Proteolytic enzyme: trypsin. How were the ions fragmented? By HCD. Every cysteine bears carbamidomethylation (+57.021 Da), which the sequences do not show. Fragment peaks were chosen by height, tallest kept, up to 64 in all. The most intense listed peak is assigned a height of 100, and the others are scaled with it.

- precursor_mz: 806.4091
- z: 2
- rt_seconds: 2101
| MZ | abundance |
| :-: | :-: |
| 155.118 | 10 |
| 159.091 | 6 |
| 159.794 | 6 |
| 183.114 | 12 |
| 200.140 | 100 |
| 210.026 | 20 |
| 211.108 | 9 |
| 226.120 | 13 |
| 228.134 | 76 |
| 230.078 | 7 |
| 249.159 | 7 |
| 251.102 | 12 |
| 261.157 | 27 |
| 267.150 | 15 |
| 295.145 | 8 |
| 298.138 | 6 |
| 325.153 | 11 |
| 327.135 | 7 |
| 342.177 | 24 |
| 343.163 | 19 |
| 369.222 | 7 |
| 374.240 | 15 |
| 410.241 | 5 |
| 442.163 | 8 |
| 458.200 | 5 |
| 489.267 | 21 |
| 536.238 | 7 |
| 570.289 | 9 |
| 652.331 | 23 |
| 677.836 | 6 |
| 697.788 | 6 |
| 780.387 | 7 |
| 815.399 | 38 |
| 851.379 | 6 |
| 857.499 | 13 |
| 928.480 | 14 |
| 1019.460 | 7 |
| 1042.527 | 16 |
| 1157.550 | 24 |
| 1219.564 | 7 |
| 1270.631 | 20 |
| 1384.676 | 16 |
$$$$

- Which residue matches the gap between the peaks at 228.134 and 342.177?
  The spacing comes out at 114.043. That corresponds to asparagine (N), residue mass 114.043.

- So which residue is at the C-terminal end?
  Lysine (K).

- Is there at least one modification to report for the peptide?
  No.

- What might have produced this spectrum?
  NLNIDNIYYDLNK - confident

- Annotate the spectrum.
  - 261.16: y2
- 374.24: y3
- 489.27: y4
- 652.33: y5
- 815.40: y6
- 928.48: y7
- 1042.53: y8
- 1157.55: y9
- 1270.63: y10
- 1384.68: y11
- 228.13: b2
- 342.18: b3
- 570.29: b5
- 211.11: b2-17
- 325.15: b3-17
- 780.39: b7-17
- 200.14: a2
- 230.08: DN internal
- 327.14: YY internal
- 343.16: NID internal
- 442.16: YYD internal

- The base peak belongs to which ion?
  Identity of m/z 200.140: a2 - the first 2 residues (NL), charge 1+, minus CO.